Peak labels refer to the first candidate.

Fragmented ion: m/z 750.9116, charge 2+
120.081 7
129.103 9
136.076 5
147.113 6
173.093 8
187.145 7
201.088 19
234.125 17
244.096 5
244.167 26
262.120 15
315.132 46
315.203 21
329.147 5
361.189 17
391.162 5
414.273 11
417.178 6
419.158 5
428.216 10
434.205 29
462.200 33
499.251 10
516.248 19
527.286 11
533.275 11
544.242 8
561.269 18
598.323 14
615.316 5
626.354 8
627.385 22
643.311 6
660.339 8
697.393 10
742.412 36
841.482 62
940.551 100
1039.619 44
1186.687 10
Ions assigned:
y1 147.113
y2 244.167
y3 315.203
y4 414.273
y7 627.385
y8 742.412
y9 841.482
y10 940.551
y11 1039.619
y12 1186.687
b2 201.088
b3 315.132
b4 462.200
b5 561.269
b6 660.339
y1-H2O 129.103
b5-NH3 544.242
b6-NH3 643.311
a2 173.093
a4 434.205
a5 533.275
internal NF-CO 234.125
internal EN 244.096
internal NF 262.120
internal VDGG 329.147
internal NFV 361.189
internal ENF 391.162
F immonium 120.081
Leading candidate: AENFVVVDGGVVAPK
Conf.: 99%
Runners-up: n/a
Mods: none
Molecular formula: C68H109N17O21
Calculated monoisotopic mass: 1499.7984 Da
Error: +6.8 ppm
Source protein: Glutamate N-acetyltransferase (argJ, P62065)
Neutral mass: 1499.809 Da

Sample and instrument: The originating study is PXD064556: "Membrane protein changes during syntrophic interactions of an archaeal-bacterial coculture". Species listed for the study: Nitratidesulfovibrio vulgaris str. Hildenborough and Methanococcus maripaludis S2. Conditions of this sample: material: whole cells; medium: CCMA medium, anaerobic, 37 °C; time: stationary phase. Enzyme: trypsin. Acquired on Orbitrap Exploris 480 with HCD.